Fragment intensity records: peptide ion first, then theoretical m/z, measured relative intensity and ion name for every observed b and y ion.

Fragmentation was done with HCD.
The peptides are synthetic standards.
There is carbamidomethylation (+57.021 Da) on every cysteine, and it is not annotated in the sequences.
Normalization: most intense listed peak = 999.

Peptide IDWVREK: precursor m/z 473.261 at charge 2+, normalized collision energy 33
m/z = 147.113, abundance = 110, ion = y1
m/z = 229.118, abundance = 130, ion = b2
m/z = 276.155, abundance = 30, ion = y2
m/z = 359.206, abundance = 210, ion = y5^2
m/z = 416.719, abundance = 180, ion = y6^2
m/z = 432.257, abundance = 140, ion = y3
m/z = 531.325, abundance = 320, ion = y4
m/z = 717.404, abundance = 779, ion = y5
m/z = 832.431, abundance = 999, ion = y6

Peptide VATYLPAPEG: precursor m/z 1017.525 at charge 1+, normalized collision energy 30
m/z = 171.113, abundance = 20, ion = b2
m/z = 205.082, abundance = 10, ion = y2
m/z = 272.160, abundance = 70, ion = b3
m/z = 302.135, abundance = 999, ion = y3
m/z = 373.172, abundance = 70, ion = y4
m/z = 435.224, abundance = 40, ion = b4
m/z = 470.225, abundance = 350, ion = y5
m/z = 548.308, abundance = 50, ion = b5
m/z = 583.309, abundance = 60, ion = y6
m/z = 645.361, abundance = 20, ion = b6
m/z = 716.398, abundance = 10, ion = b7

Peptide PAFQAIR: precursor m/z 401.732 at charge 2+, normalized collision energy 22
m/z = 169.097, abundance = 470, ion = b2
m/z = 175.119, abundance = 70, ion = y1
m/z = 288.203, abundance = 30, ion = y2
m/z = 316.166, abundance = 80, ion = b3
m/z = 317.687, abundance = 50, ion = y5^2
m/z = 359.240, abundance = 140, ion = y3
m/z = 444.224, abundance = 40, ion = b4
m/z = 487.299, abundance = 250, ion = y4
m/z = 515.261, abundance = 40, ion = b5
m/z = 628.345, abundance = 20, ion = b6
m/z = 634.367, abundance = 999, ion = y5
m/z = 705.404, abundance = 629, ion = y6

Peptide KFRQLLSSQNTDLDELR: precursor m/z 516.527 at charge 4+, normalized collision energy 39
m/z = 175.119, abundance = 509, ion = y1
m/z = 209.126, abundance = 20, ion = y3^2
m/z = 276.171, abundance = 20, ion = b2
m/z = 280.669, abundance = 20, ion = b4^2
m/z = 288.203, abundance = 699, ion = y2
m/z = 337.211, abundance = 60, ion = b5^2
m/z = 393.753, abundance = 110, ion = b6^2
m/z = 417.246, abundance = 589, ion = y3
m/z = 437.269, abundance = 130, ion = b7^2
m/z = 480.785, abundance = 190, ion = b8^2
m/z = 532.273, abundance = 999, ion = y4
m/z = 544.814, abundance = 170, ion = b9^2
m/z = 560.330, abundance = 30, ion = b4
m/z = 601.836, abundance = 100, ion = b10^2
m/z = 645.357, abundance = 649, ion = y5
m/z = 673.414, abundance = 120, ion = b5
m/z = 709.873, abundance = 60, ion = b12^2
m/z = 760.384, abundance = 470, ion = y6
m/z = 786.498, abundance = 200, ion = b6
m/z = 861.431, abundance = 80, ion = y7
m/z = 873.531, abundance = 60, ion = b7
m/z = 960.562, abundance = 60, ion = b8
m/z = 1088.621, abundance = 40, ion = b9

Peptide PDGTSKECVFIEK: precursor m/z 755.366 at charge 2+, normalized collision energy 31
m/z = 147.113, abundance = 699, ion = y1
m/z = 213.087, abundance = 440, ion = b2
m/z = 270.108, abundance = 270, ion = b3
m/z = 276.155, abundance = 959, ion = y2
m/z = 371.156, abundance = 300, ion = b4
m/z = 389.239, abundance = 529, ion = y3
m/z = 458.188, abundance = 100, ion = b5
m/z = 487.716, abundance = 120, ion = b9^2
m/z = 536.308, abundance = 430, ion = y4
m/z = 561.250, abundance = 270, ion = b10^2
m/z = 570.292, abundance = 130, ion = y9^2
m/z = 586.283, abundance = 320, ion = b6
m/z = 635.376, abundance = 70, ion = y5
m/z = 649.326, abundance = 999, ion = y11^2
m/z = 706.840, abundance = 569, ion = y12^2
m/z = 715.326, abundance = 200, ion = b7
m/z = 795.407, abundance = 250, ion = y6
m/z = 875.356, abundance = 130, ion = b8
m/z = 924.450, abundance = 470, ion = y7
m/z = 974.425, abundance = 370, ion = b9
m/z = 1052.544, abundance = 210, ion = y8
m/z = 1121.493, abundance = 559, ion = b10
m/z = 1139.577, abundance = 470, ion = y9
m/z = 1234.577, abundance = 400, ion = b11
m/z = 1240.624, abundance = 100, ion = y10
m/z = 1297.646, abundance = 190, ion = y11
m/z = 1363.620, abundance = 230, ion = b12
m/z = 1412.673, abundance = 140, ion = y12

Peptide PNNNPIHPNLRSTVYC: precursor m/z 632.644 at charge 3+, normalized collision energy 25
m/z = 179.048, abundance = 999, ion = y1
m/z = 212.103, abundance = 298, ion = b2
m/z = 326.146, abundance = 74, ion = b3
m/z = 342.112, abundance = 414, ion = y2
m/z = 394.196, abundance = 287, ion = b7^2
m/z = 440.189, abundance = 159, ion = b4
m/z = 442.722, abundance = 42, ion = b8^2
m/z = 499.744, abundance = 32, ion = b9^2
m/z = 555.274, abundance = 500, ion = y9^2
m/z = 556.286, abundance = 74, ion = b10^2
m/z = 623.803, abundance = 276, ion = y10^2
m/z = 680.346, abundance = 53, ion = y11^2
m/z = 728.376, abundance = 42, ion = b13^2
m/z = 728.872, abundance = 457, ion = y12^2
m/z = 777.910, abundance = 457, ion = b14^2
m/z = 785.893, abundance = 191, ion = y13^2
m/z = 787.385, abundance = 266, ion = b7
m/z = 842.915, abundance = 584, ion = y14^2
m/z = 859.442, abundance = 701, ion = b15^2
m/z = 899.936, abundance = 584, ion = y15^2
m/z = 1109.541, abundance = 414, ion = y9
m/z = 1111.564, abundance = 42, ion = b10
m/z = 1246.600, abundance = 42, ion = y10

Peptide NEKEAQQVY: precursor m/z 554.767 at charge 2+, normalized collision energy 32
m/z = 182.081, abundance = 999, ion = y1
m/z = 244.093, abundance = 330, ion = b2
m/z = 281.150, abundance = 400, ion = y2
m/z = 286.637, abundance = 20, ion = b5^2
m/z = 350.667, abundance = 579, ion = b6^2
m/z = 372.188, abundance = 80, ion = b3
m/z = 409.208, abundance = 40, ion = y3
m/z = 414.696, abundance = 390, ion = b7^2
m/z = 464.230, abundance = 20, ion = b8^2
m/z = 501.230, abundance = 250, ion = b4
m/z = 572.267, abundance = 360, ion = b5
m/z = 700.326, abundance = 909, ion = b6
m/z = 828.385, abundance = 879, ion = b7
m/z = 865.441, abundance = 120, ion = y7
m/z = 927.453, abundance = 100, ion = b8

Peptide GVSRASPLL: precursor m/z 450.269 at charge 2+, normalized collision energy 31
m/z = 132.102, abundance = 709, ion = y1
m/z = 157.097, abundance = 100, ion = b2
m/z = 245.186, abundance = 50, ion = y2
m/z = 279.653, abundance = 110, ion = b6^2
m/z = 328.180, abundance = 739, ion = b7^2
m/z = 342.239, abundance = 70, ion = y3
m/z = 384.722, abundance = 40, ion = b8^2
m/z = 400.230, abundance = 50, ion = b4
m/z = 471.267, abundance = 110, ion = b5
m/z = 558.299, abundance = 999, ion = b6
m/z = 743.441, abundance = 250, ion = y7
m/z = 768.436, abundance = 999, ion = b8

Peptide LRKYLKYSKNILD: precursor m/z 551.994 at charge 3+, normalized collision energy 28
m/z = 134.045, abundance = 135, ion = y1
m/z = 247.129, abundance = 375, ion = y2
m/z = 270.192, abundance = 31, ion = b2
m/z = 281.179, abundance = 21, ion = b4^2
m/z = 337.721, abundance = 31, ion = b5^2
m/z = 398.287, abundance = 31, ion = b3
m/z = 401.769, abundance = 811, ion = b6^2
m/z = 483.300, abundance = 281, ion = b7^2
m/z = 490.774, abundance = 62, ion = y8^2
m/z = 526.816, abundance = 62, ion = b8^2
m/z = 561.351, abundance = 52, ion = b4
m/z = 590.864, abundance = 177, ion = b9^2
m/z = 602.351, abundance = 42, ion = y5
m/z = 647.885, abundance = 333, ion = b10^2
m/z = 674.435, abundance = 260, ion = b5
m/z = 689.383, abundance = 167, ion = y6
m/z = 704.427, abundance = 999, ion = b11^2
m/z = 760.969, abundance = 167, ion = b12^2
m/z = 802.530, abundance = 52, ion = b6
m/z = 852.446, abundance = 239, ion = y7
m/z = 980.541, abundance = 31, ion = y8

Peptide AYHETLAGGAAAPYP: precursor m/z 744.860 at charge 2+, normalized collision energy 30
m/z = 235.108, abundance = 30, ion = b2
m/z = 372.167, abundance = 100, ion = b3
m/z = 447.224, abundance = 270, ion = y4
m/z = 450.714, abundance = 80, ion = b9^2
m/z = 486.233, abundance = 150, ion = b10^2
m/z = 501.209, abundance = 130, ion = b4
m/z = 518.261, abundance = 80, ion = y5
m/z = 521.751, abundance = 60, ion = b11^2
m/z = 602.257, abundance = 200, ion = b5
m/z = 715.341, abundance = 310, ion = b6
m/z = 786.378, abundance = 380, ion = b7
m/z = 843.400, abundance = 100, ion = b8
m/z = 900.421, abundance = 310, ion = b9
m/z = 971.458, abundance = 699, ion = b10
m/z = 1042.495, abundance = 999, ion = b11

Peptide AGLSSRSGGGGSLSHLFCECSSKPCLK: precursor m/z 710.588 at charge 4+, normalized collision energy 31
m/z = 129.066, abundance = 200, ion = b2
m/z = 147.113, abundance = 310, ion = y1
m/z = 242.150, abundance = 160, ion = b3
m/z = 260.197, abundance = 30, ion = y2
m/z = 366.707, abundance = 40, ion = y6^2
m/z = 420.228, abundance = 40, ion = y3
m/z = 490.239, abundance = 240, ion = y8^2
m/z = 517.280, abundance = 939, ion = y4
m/z = 544.278, abundance = 40, ion = b13^2
m/z = 555.923, abundance = 220, ion = y13^3
m/z = 572.315, abundance = 50, ion = b6
m/z = 584.934, abundance = 260, ion = y14^3
m/z = 622.628, abundance = 120, ion = y15^3
m/z = 634.775, abundance = 170, ion = y10^2
m/z = 645.375, abundance = 150, ion = y5
m/z = 656.324, abundance = 320, ion = b15^2
m/z = 708.309, abundance = 519, ion = y11^2
m/z = 712.866, abundance = 330, ion = b16^2
m/z = 716.369, abundance = 60, ion = b8
m/z = 732.407, abundance = 220, ion = y6
m/z = 764.852, abundance = 509, ion = y12^2
m/z = 786.400, abundance = 240, ion = b17^2
m/z = 819.439, abundance = 350, ion = y7
m/z = 833.381, abundance = 410, ion = y13^2
m/z = 837.723, abundance = 220, ion = y23^3
m/z = 860.718, abundance = 90, ion = b25^3
m/z = 866.415, abundance = 160, ion = b18^2
m/z = 866.733, abundance = 999, ion = y24^3
m/z = 876.897, abundance = 390, ion = y14^2
m/z = 887.433, abundance = 140, ion = b11
m/z = 898.412, abundance = 150, ion = b26^3
m/z = 904.428, abundance = 410, ion = y25^3
m/z = 923.435, abundance = 689, ion = y26^3
m/z = 930.937, abundance = 410, ion = b19^2
m/z = 933.439, abundance = 120, ion = y15^2
m/z = 974.465, abundance = 280, ion = b12
m/z = 979.470, abundance = 190, ion = y8
m/z = 1010.952, abundance = 60, ion = b20^2
m/z = 1087.549, abundance = 170, ion = b13
m/z = 1097.984, abundance = 110, ion = b22^2
m/z = 1108.513, abundance = 130, ion = y9
m/z = 1174.581, abundance = 260, ion = b14
m/z = 1268.543, abundance = 60, ion = y10
m/z = 1415.612, abundance = 100, ion = y11

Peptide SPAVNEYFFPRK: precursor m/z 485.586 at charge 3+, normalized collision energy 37
m/z = 147.113, abundance = 82, ion = y1
m/z = 185.092, abundance = 301, ion = b2
m/z = 200.637, abundance = 55, ion = y3^2
m/z = 256.129, abundance = 315, ion = b3
m/z = 274.171, abundance = 55, ion = y4^2
m/z = 303.214, abundance = 55, ion = y2
m/z = 347.705, abundance = 27, ion = y5^2
m/z = 355.198, abundance = 96, ion = b4
m/z = 400.267, abundance = 999, ion = y3
m/z = 429.237, abundance = 27, ion = y6^2
m/z = 469.241, abundance = 96, ion = b5
m/z = 547.335, abundance = 835, ion = y4
m/z = 550.780, abundance = 41, ion = y8^2
m/z = 598.283, abundance = 150, ion = b6
m/z = 684.359, abundance = 123, ion = y11^2
m/z = 694.404, abundance = 999, ion = y5
m/z = 857.467, abundance = 383, ion = y6
m/z = 986.509, abundance = 137, ion = y7
m/z = 1100.552, abundance = 205, ion = y8
m/z = 1199.621, abundance = 27, ion = y9
m/z = 1270.658, abundance = 14, ion = y10

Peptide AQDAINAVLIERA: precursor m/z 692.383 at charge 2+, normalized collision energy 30
m/z = 200.103, abundance = 470, ion = b2
m/z = 246.156, abundance = 98, ion = y2
m/z = 315.130, abundance = 744, ion = b3
m/z = 375.199, abundance = 137, ion = y3
m/z = 386.167, abundance = 666, ion = b4
m/z = 488.283, abundance = 235, ion = y4
m/z = 499.251, abundance = 118, ion = b5
m/z = 601.367, abundance = 411, ion = y5
m/z = 647.859, abundance = 39, ion = b12^2
m/z = 684.331, abundance = 98, ion = b7
m/z = 700.435, abundance = 862, ion = y6
m/z = 771.472, abundance = 235, ion = y7
m/z = 885.515, abundance = 901, ion = y8
m/z = 998.599, abundance = 999, ion = y9
m/z = 1009.568, abundance = 59, ion = b10
m/z = 1069.636, abundance = 157, ion = y10
m/z = 1184.663, abundance = 431, ion = y11

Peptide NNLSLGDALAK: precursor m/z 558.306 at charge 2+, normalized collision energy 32
m/z = 147.113, abundance = 110, ion = y1
m/z = 218.150, abundance = 170, ion = y2
m/z = 229.093, abundance = 999, ion = b2
m/z = 331.234, abundance = 90, ion = y3
m/z = 342.177, abundance = 320, ion = b3
m/z = 402.271, abundance = 160, ion = y4
m/z = 429.209, abundance = 40, ion = b4
m/z = 517.298, abundance = 40, ion = y5
m/z = 574.320, abundance = 410, ion = y6
m/z = 687.404, abundance = 300, ion = y7
m/z = 774.436, abundance = 629, ion = y8
m/z = 887.520, abundance = 210, ion = y9